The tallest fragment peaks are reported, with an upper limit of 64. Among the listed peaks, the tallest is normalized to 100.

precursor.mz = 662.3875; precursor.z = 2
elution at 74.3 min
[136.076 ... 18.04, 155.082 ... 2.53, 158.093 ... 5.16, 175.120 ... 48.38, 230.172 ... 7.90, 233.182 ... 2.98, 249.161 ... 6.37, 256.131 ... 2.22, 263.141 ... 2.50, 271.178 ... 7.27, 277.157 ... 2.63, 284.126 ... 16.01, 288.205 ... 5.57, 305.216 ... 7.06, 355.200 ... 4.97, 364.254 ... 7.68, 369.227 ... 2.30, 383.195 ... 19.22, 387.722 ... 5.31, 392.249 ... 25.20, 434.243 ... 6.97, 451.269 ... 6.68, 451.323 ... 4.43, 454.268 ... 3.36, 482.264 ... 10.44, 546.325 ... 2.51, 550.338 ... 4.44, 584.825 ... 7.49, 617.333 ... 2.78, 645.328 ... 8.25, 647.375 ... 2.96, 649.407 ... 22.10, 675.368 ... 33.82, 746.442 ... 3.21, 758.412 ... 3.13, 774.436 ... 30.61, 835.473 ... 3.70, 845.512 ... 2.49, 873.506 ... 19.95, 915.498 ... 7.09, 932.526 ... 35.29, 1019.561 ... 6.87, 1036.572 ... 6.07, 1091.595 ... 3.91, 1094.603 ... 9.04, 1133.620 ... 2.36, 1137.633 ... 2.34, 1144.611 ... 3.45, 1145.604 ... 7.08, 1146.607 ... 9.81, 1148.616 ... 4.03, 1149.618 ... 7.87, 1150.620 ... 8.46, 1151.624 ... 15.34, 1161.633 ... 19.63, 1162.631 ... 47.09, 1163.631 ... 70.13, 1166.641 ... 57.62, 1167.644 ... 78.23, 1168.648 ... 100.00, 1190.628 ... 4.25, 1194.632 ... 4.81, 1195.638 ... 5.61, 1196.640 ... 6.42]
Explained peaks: 175.120: y1+ +R; 288.205: y2+ +L; 451.269: y3+ +Y; 550.338: y4+ +V; 649.407: y5+ +V; 835.473: y7+ +GE; 932.526: y8+ +P; 392.249: b1+ +(tmtpro)-S; 546.325: b3+ +PG; 675.368: b4+ +E; 774.436: b5+ +V; 873.506: b6+ +V; 1036.572: b7+ +Y; 158.093: y1-NH3+; 271.178: y2-NH3+; 434.243: y3-NH3+; 915.498: y8-NH3+; 364.254: a1+; 647.375: a4+; 746.442: a5+; 845.512: a6+; 284.126: int PGE; 383.195: int PGEV; 482.264: int PGEVV; 645.328: int PGEVVY; 136.076: imm Y; 305.216: tag ion
Peptide candidates: {"(tmtpro)-SPGEVVYLR": "very high"}
Modified residues: a TMTpro tag on the N-terminus
Backbone bonds with an ion: 8 of 8
From protein: Metal transporter CNNM1 (Cnnm1, Q0GA42)
Taxon: Mus musculus
Neutral mass: 1322.760 Da

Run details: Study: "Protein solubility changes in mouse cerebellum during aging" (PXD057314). The sample is from Mus musculus. Tissue fractions separated on short gels, in-gel trypsin digestion, TMT 18-plex labelling, pooling, basic pH RP offline fractionation, then nano C18 RP LC-MS/MS (90 min) on Orbitrap Exploris 480 in data-dependent HCD mode. Recorded for this sample: run type: fraction series; material: cerebellum; fraction: 64. Cleavage enzyme: trypsin. Note that the data were acquired on Orbitrap Exploris 480 with HCD fragmentation.